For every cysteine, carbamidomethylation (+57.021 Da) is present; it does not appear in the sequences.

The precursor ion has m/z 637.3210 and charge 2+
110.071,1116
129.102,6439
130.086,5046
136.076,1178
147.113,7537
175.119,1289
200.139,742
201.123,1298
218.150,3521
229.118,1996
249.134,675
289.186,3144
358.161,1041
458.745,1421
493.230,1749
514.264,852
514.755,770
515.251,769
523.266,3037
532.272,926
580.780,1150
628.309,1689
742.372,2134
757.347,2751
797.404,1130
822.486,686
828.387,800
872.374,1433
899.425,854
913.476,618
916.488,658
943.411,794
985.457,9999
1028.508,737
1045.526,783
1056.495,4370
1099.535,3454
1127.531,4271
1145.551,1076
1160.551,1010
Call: LDELRDQDAAK (0.99)
Modified residues: none
Theoretical neutral mass: 1272.6310 Da
Precursor mass error: -2.8 ppm
Protein's organism: Mus musculus
Measured neutral mass: 1272.627 Da
Peak labels: y1-H2O 129.102, y1-NH3 130.086, y1 147.113, y2-H2O 200.139, a2 201.123, y2 218.150, b2 229.118, y3 289.186, b3 358.161, y8^2 458.745, b8^2 493.230, y5-H2O 514.264, y9-NH3^2 514.755, y9^2 523.266, y5 532.272, y10^2 580.780, b6 742.372, y8 916.488, b8 985.457, y9-NH3 1028.508, y9 1045.526, b9 1056.495, a10 1099.535, b10 1127.531, y10 1160.551

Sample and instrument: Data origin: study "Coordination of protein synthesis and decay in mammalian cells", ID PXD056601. In terms of species, the sample is from Mus musculus. enzyme=trypsin. Peptides were fragmented with HCD and the spectra were recorded on Orbitrap Exploris 480.